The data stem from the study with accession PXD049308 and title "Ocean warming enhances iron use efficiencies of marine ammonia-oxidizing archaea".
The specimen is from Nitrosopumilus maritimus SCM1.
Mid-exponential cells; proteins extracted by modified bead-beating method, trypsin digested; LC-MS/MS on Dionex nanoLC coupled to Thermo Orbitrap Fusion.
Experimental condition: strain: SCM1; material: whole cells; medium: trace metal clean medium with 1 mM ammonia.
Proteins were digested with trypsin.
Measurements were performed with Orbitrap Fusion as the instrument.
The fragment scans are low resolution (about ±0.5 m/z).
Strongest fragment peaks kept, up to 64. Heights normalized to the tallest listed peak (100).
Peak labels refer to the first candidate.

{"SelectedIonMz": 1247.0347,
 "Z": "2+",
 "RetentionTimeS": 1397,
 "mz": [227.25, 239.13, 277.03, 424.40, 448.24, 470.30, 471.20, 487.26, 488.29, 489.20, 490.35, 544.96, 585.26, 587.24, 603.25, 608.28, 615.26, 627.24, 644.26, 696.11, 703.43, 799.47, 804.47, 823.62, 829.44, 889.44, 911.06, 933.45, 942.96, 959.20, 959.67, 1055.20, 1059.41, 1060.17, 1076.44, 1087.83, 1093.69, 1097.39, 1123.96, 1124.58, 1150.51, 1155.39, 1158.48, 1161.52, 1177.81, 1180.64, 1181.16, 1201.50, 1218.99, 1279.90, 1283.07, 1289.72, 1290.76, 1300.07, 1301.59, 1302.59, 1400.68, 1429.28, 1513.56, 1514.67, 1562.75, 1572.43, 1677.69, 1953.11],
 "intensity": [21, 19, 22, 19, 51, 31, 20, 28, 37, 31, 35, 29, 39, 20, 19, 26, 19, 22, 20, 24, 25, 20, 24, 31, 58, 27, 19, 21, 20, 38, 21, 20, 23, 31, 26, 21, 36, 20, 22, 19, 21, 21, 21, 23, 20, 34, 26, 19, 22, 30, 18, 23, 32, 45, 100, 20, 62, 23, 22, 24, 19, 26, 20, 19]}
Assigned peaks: 448.24: y(4), 585.26: b(6)-17, 608.28: y(5), 799.47: b(8)-18, 1059.41: y(18)^2, 1076.44: b(10)-17, 1093.69: b(10), 1301.59: y(11), 1302.59: y(11) 13C, 1400.68: y(12), 1513.56: y(13), 1514.67: y(13) 13C
Candidate: SSSNPEQSYIVTSDTC[Carbamidomethyl]EC[Carbamidomethyl]PGFK
Confidence: high
Chemical formula: C103H157N27O41S2 | Theoretical neutral mass: 2492.0472 Da | Precursor error: +3.1 ppm | Share of listed intensity explained: 26% | Bond coverage: 6 of 21 | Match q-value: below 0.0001 | Neutral mass: 2492.055 Da